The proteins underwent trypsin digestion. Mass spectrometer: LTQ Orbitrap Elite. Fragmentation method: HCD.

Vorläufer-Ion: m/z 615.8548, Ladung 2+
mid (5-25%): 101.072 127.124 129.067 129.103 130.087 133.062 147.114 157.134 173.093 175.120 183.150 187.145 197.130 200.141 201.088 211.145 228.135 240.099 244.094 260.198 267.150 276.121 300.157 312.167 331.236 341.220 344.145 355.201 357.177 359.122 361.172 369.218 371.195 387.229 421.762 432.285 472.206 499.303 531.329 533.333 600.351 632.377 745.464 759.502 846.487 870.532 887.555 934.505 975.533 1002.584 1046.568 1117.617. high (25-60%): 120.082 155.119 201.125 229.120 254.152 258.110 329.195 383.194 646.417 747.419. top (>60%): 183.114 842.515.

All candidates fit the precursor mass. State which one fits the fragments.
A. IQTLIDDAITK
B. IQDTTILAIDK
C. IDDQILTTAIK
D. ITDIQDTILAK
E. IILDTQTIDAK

Answer: C

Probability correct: 99%
Interpreted peaks:
| m/z | ion |
|---|---|
| 646.417 | y6 |
| 229.120 | b2 |
| 201.125 | a2 |
| 533.333 | y5 |
| 759.502 | y7 |
| 1117.617 | y10 |
| 147.114 | y1 |
| 472.206 | b4 |
| 359.122 | int(DDQ) |
| 432.285 | y4 |
| 1002.584 | y9 |
| 129.103 | y1-H2O |
| 260.198 | y2 |
| 387.229 | int(LTTA) |
| 344.145 | b3 |
| 101.072 | imm. Q |
| 130.087 | y1-NH3 |
| 331.236 | y3 |
| 870.532 | y8-NH3 |
| 887.555 | y8 |
| 357.177 | int(DQI) |
Probably co-isolated: SSTLPLTALATR, 2+, precursor 615.86. Ions: y1 175.120, b3 276.121, y5 531.329, y6 632.377, y7 745.464, y8 842.515